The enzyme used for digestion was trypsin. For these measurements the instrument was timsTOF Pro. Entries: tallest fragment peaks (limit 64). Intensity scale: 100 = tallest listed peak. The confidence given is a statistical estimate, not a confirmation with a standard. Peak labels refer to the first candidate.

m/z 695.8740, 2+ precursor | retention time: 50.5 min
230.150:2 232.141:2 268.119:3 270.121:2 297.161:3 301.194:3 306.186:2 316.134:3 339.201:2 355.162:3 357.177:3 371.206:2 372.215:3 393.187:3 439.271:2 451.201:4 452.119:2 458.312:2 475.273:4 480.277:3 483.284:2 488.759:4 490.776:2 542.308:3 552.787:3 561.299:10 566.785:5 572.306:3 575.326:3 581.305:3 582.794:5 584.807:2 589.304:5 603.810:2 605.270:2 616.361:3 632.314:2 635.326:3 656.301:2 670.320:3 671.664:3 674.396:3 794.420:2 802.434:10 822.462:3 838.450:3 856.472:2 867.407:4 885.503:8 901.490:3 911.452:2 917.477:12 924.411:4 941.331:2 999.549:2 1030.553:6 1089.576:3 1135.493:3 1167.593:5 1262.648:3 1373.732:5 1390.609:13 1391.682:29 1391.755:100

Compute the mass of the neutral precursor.
1389.733 Da. Working: subtract the proton mass 1.00728 from the m/z, then multiply by 2.

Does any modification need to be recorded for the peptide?
No, none.

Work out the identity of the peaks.
230.15 [b2]; 561.30 [y5]; 581.31 [y10++]; 589.30 [b5]; 674.40 [y6]; 802.43 [y7]; 917.48 [b8]; 1030.55 [y9]; 1262.65 [y11]

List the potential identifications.
KTMLDQISGLER
P(correct): 0.99

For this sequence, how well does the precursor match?
That is an error of +3.5 ppm, since the calculated m/z is 695.8716.

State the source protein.
Rootletin-like coiled-coil domain-containing protein (XAT740_LOCUS12552, A0A814FXC3, Adineta ricciae), residues 1625 to 1636; it is shared, with other genes numbering 6.

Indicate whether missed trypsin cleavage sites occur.
Count: 1. Location: after K1.

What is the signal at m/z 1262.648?
The peak at m/z 1262.648 is assigned to y11, which represents the last 11 residues (TMLDQISGLER), charge 1+.